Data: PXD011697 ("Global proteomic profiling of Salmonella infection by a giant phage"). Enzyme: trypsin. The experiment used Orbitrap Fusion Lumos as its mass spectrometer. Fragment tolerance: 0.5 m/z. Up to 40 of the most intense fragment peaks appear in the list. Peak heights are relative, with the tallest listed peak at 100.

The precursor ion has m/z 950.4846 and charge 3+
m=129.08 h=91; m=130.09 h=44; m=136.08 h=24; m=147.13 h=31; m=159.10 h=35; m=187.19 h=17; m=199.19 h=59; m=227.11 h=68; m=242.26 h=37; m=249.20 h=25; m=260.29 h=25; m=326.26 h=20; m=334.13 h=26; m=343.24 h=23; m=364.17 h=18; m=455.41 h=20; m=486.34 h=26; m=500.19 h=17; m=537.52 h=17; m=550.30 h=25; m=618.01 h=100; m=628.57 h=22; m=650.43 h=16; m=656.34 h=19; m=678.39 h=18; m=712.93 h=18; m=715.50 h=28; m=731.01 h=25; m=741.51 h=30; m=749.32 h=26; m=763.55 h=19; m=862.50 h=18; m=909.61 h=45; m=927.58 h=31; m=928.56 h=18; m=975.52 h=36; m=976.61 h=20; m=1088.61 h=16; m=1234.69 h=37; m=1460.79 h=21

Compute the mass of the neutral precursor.
2848.432 Da, obtained as 3 × (m/z − 1.00728).

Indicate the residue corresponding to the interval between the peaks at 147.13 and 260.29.
The gap is 113.16, which matches leucine or isoleucine (L/I), residue mass 113.08.

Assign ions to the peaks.
y1 at 147.13, y2 at 260.29, y3++ at 187.19, y4 at 486.34, y6 at 715.50, y8 at 909.61, y11 at 1234.69, y11++ at 618.01, y13 at 1460.79, y13++ at 731.01, b2 at 242.26, b7 at 741.51, b8 at 927.58, y1-H2O at 129.08, Imm-W at 159.10, b8 13C at 928.56

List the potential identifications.
  LKAEEGIWM(+15.99)TDVPEPEVGHNDLLIK: 99%

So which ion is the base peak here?
m/z 618.01 is due to y11++, that is, the last 11 residues (PEVGHNDLLIK), charge 2+.

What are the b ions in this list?
b2, b7 and b8.